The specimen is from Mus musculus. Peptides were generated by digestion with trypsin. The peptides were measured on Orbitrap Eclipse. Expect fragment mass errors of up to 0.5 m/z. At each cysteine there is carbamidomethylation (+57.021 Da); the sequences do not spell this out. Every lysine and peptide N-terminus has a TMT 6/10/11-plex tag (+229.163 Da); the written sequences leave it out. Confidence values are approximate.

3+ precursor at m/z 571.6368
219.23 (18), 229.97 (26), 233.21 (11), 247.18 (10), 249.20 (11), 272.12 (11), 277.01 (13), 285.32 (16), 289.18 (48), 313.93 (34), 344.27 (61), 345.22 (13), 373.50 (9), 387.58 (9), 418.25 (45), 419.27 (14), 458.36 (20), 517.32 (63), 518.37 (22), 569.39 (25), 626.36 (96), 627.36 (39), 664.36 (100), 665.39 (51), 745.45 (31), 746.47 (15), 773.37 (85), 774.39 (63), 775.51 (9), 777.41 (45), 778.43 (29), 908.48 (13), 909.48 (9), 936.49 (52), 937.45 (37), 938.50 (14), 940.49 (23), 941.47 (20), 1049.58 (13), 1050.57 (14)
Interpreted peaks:
y3 +GGR: 289.18
y4 +E: 418.25
y5 +V: 517.32
y6 +F: 664.36
y7 +L: 777.41
y8 +Y: 940.49
b1 +N: 344.27
b3 +PQ: 569.39
b3++: 285.32
b4 +G: 626.36
b5 +F: 773.37
b6 +Y: 936.49
b7 +L: 1049.58
y3-NH3: 272.12
a5: 745.45
y4 isotope: 419.27
y5 isotope: 518.37
b4 isotope: 627.36
y6 isotope: 665.39
y7 isotope: 778.43
b6 isotope: 937.45
Potential peptides:
#1 NPQGFYLFVEGGR, 99%
PTMs: only the fixed ones; Theoretical neutral mass: 1711.8885 Da; Share of listed intensity explained: 73%; Cleavages seen: 9 of 12; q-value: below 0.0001; Protein: Alkaline phosphatase (Alpi, F8VPQ6); Position in protein: 322-334; Taxon: Mus musculus